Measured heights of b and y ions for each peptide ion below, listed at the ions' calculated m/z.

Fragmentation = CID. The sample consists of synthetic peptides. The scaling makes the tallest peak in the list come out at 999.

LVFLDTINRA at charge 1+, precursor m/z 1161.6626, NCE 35
360.20   25 "y3"
360.23   25 "b3"
473.28   56 "y4"
473.31   56 "b4"
574.33   999 "y5"
588.34   16 "b5"
689.36   94 "y6"
689.39   94 "b6"
802.44   57 "y7"
802.47   57 "b7"
916.51   23 "b8"
949.51   142 "y8"
1048.58   57 "y9"
1072.61   704 "b9"

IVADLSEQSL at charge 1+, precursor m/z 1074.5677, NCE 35
347.19   22 "y3"
399.22   83 "b4"
476.24   26 "y4"
512.31   151 "b5"
563.27   98 "y5"
599.34   133 "b6"
676.35   138 "y6"
728.38   438 "b7"
791.38   139 "y7"
856.44   999 "b8"
862.42   352 "y8"
943.47   835 "b9"
961.48   285 "y9"

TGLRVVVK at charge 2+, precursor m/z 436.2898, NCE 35
147.11   166 "y1"
159.08   8 "b2"
214.63   1 "b4²⁺"
246.18   110 "y2"
264.17   3 "b5²⁺"
272.16   3 "b3"
313.70   43 "b6²⁺"
345.25   20 "y3"
357.26   26 "y6²⁺"
363.24   12 "b7²⁺"
385.77   38 "y7²⁺"
428.26   160 "b4"
444.32   11 "y4"
527.33   48 "b5"
600.42   23 "y5"
626.40   466 "b6"
713.50   23 "y6"
725.47   999 "b7"
770.52   11 "y7"

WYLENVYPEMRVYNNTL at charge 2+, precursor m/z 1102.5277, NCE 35
347.19   4 "y3"
350.15   19 "b2"
461.24   16 "y4"
463.23   21 "b3"
570.28   2 "y9²⁺"
592.28   38 "b4"
624.30   22 "y5"
700.34   5 "y11²⁺"
706.32   31 "b5"
723.37   16 "y6"
741.35   6 "b11²⁺"
805.39   158 "b6"
871.41   12 "y14²⁺"
872.41   17 "b13²⁺"
879.47   126 "y7"
927.96   49 "y15²⁺"
929.44   32 "b14²⁺"
968.45   208 "b7"
986.46   77 "b15²⁺"
1009.49   14 "y16²⁺"
1010.51   87 "y8"
1036.98   137 "b16²⁺"
1065.50   17 "b8"
1139.55   30 "y9"
1194.55   12 "b9"
1236.60   999 "y10"
1325.59   22 "b10"
1399.67   586 "y11"
1481.69   53 "b11"
1498.74   59 "y12"
1580.76   70 "b12"
1612.78   80 "y13"
1741.82   38 "y14"
1743.82   82 "b13"
1854.91   21 "y15"
1857.86   21 "b14"
1971.91   1 "b15"

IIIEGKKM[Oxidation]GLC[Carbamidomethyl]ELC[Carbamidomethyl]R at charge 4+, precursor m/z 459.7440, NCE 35
168.08   3 "y2²⁺"
175.12   61 "y1"
224.62   46 "y3²⁺"
227.18   999 "b2"
261.51   21 "b7³⁺"
289.14   14 "y4²⁺"
310.52   12 "b8³⁺"
335.15   438 "y2"
340.26   68 "b3"
367.22   85 "b10³⁺"
391.76   15 "b7²⁺"
420.57   180 "b11³⁺"
425.70   63 "y6²⁺"
437.55   127 "y10³⁺"
448.23   545 "y3"
454.21   21 "y7²⁺"
469.30   84 "b4"
493.79   241 "b9²⁺"
526.32   65 "b5"
527.73   36 "y8²⁺"
554.62   127 "b14³⁺"
577.28   290 "y4"
591.78   169 "y9²⁺"
630.35   33 "b11²⁺"
684.33   298 "y11²⁺"
694.87   385 "b12²⁺"
737.31   111 "y5"
748.85   175 "y12²⁺"
751.41   24 "b13²⁺"
782.51   4 "b7"
805.40   28 "y13²⁺"
831.42   4 "b14²⁺"
850.39   4 "y6"
907.41   5 "y7"
929.55   1 "b8"
986.57   1 "b9"
1054.45   2 "y8"

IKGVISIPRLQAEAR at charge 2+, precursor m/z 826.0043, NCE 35
242.19   12 "b2"
246.16   235 "y2"
299.21   9 "b3"
356.24   11 "b7²⁺"
375.20   13 "y3"
398.28   77 "b4"
422.24   5 "y7²⁺"
446.24   22 "y4"
470.77   39 "y8²⁺"
511.36   53 "b5"
527.31   35 "y9²⁺"
539.36   12 "b10²⁺"
570.83   47 "y10²⁺"
574.29   19 "y5"
598.39   99 "b6"
603.39   7 "b11²⁺"
627.37   56 "y11²⁺"
676.90   51 "y12²⁺"
687.38   144 "y6"
703.43   72 "b13²⁺"
705.41   251 "y13²⁺"
711.48   182 "b7"
738.95   51 "b14²⁺"
769.46   127 "y14²⁺"
808.53   358 "b8"
843.48   9 "y7"
940.53   176 "y8"
964.63   56 "b9"
1053.62   32 "y9"
1077.71   33 "b10"
1140.65   37 "y10"
1205.77   58 "b11"
1253.73   47 "y11"
1276.81   26 "b12"
1352.80   5 "y12"
1405.85   999 "b13"
1409.82   15 "y13"
1476.89   170 "b14"

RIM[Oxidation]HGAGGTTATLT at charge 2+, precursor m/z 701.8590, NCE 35
233.15   9 "y2"
270.19   8 "b2"
334.20   4 "y3"
370.19   10 "b7²⁺"
405.23   11 "y4"
417.23   35 "b3"
449.22   40 "b9²⁺"
499.75   59 "b10²⁺"
506.28   12 "y5"
535.26   264 "b11²⁺"
554.29   178 "b4"
585.79   970 "b12²⁺"
607.33   10 "y6"
611.31   67 "b5"
642.33   999 "b13²⁺"
664.35   4 "y7"
682.35   94 "b6"
721.37   21 "y8"
739.37   22 "b7"
792.41   10 "y9"
796.39   32 "b8"
849.43   48 "y10"
897.44   57 "b9"
986.49   51 "y11"
998.48   45 "b10"
1069.52   132 "b11"
1133.53   7 "y12"
1170.57   28 "b12"
1246.61   1 "y13"
1283.65   1 "b13"